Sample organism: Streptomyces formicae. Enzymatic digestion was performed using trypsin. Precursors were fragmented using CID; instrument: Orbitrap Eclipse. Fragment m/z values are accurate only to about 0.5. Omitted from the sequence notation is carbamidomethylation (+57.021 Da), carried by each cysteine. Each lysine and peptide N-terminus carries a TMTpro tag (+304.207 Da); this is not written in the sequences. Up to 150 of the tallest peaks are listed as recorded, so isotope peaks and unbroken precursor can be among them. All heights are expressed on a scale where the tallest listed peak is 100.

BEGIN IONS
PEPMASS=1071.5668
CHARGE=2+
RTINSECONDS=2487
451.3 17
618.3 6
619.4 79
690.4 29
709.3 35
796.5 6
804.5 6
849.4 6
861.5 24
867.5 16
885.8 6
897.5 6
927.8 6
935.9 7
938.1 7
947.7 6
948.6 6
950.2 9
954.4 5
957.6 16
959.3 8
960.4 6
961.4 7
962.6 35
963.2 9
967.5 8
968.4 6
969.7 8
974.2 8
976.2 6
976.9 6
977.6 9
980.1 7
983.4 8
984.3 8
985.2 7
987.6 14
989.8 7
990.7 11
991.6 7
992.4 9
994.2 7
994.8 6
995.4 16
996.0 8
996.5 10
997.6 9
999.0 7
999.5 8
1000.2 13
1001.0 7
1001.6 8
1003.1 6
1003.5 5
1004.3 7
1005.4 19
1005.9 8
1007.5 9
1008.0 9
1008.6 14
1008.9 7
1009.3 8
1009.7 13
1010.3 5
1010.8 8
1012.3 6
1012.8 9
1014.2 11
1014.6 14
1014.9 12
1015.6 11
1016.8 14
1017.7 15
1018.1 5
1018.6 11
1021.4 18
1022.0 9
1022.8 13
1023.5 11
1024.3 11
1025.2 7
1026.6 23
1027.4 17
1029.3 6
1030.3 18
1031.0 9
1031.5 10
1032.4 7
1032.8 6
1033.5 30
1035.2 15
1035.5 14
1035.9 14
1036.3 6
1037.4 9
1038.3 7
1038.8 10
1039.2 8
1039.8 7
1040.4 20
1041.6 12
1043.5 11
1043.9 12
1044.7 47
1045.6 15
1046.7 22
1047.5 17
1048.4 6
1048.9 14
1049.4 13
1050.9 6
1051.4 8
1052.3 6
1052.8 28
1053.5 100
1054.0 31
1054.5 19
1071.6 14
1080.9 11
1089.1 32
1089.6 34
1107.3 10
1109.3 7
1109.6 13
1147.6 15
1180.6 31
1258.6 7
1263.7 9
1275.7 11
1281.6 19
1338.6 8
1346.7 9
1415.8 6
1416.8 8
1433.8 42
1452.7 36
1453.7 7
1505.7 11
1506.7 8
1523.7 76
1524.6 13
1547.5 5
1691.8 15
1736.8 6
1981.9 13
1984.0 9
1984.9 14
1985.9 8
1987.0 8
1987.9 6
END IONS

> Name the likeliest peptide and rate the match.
{"TSTDSAQNATGNAPAK": "99%"}

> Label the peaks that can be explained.
mz,ion
619.4,y3
1523.7,b13
1433.8,y12
1452.7,b12
962.6,y7
709.3,b4
1180.6,b9
1033.5,y8
690.4,y4
861.5,y6
1281.6,b10
451.3,y1
995.4,b7
867.5,b6
1147.6,y9
1691.8,b15
1524.6,b13 iso1
1109.6,b8
1505.7,b13-H2O
1275.7,y10
1263.7,b10-H2O
1346.7,y11
967.5,a7
1416.8,y12-NH3
1338.6,b11
1453.7,b12 iso1
796.5,b5
804.5,y5
849.4,b6-H2O
1415.8,y12-H2O
1736.8,y15

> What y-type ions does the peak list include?
y1, y3, y4, y5, y6, y7, y8, y9, y10, y11, y12 and y15.

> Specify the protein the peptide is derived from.
NADPH-dependent F420 reductase (KY5_2261c, A0A291Q6D1), residues 2 to 17.

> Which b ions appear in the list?
b4, b5, b6, b7, b8, b9, b10, b11, b12, b13 and b15.